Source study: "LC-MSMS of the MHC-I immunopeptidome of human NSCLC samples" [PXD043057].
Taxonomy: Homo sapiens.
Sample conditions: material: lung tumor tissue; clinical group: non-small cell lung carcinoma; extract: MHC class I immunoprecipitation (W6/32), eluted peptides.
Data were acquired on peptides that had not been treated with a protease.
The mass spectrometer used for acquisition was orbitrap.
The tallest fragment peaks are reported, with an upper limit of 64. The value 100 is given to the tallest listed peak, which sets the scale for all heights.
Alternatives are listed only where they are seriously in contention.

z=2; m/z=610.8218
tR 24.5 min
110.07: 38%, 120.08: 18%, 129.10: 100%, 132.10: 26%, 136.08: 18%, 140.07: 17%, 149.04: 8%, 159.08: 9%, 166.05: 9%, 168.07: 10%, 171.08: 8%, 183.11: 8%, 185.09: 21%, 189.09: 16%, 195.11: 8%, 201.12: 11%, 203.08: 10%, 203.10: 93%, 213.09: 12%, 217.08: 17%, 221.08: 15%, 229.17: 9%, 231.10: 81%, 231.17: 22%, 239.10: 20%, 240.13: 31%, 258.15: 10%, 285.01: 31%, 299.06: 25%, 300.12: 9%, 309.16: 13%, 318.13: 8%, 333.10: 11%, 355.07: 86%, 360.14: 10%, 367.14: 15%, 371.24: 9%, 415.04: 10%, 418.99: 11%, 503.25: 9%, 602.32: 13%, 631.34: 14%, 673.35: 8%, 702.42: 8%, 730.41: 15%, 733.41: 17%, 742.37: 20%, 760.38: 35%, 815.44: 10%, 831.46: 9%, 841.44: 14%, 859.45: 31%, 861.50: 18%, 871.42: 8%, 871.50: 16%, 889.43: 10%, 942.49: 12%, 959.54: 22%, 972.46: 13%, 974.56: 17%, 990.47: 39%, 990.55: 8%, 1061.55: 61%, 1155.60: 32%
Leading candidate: TEEKGKTSEVL
Probability: 0.95
Molecular formula: C51H89N13O21
Calculated mass: 1219.6296 Da
Protein: Transmembrane protease serine 2 (TMPRSS2, O15393)
Protein positions: 387-397
Observed mass: 1219.629 Da
Peak labels:
| m/z | ion |
|---|---|
| 132.10 | y1 |
| 203.10 | a2 |
| 213.09 | b2-18 |
| 231.10 | b2 |
| 231.17 | y2 |
| 300.12 | int. TSE-18 |
| 318.13 | int. TSE |
| 360.14 | b3 |
| 673.35 | b6 |
| 733.41 | y7 |
| 861.50 | y8 |
| 972.46 | b9-18 |
| 990.47 | b9 |
| 990.55 | y9 |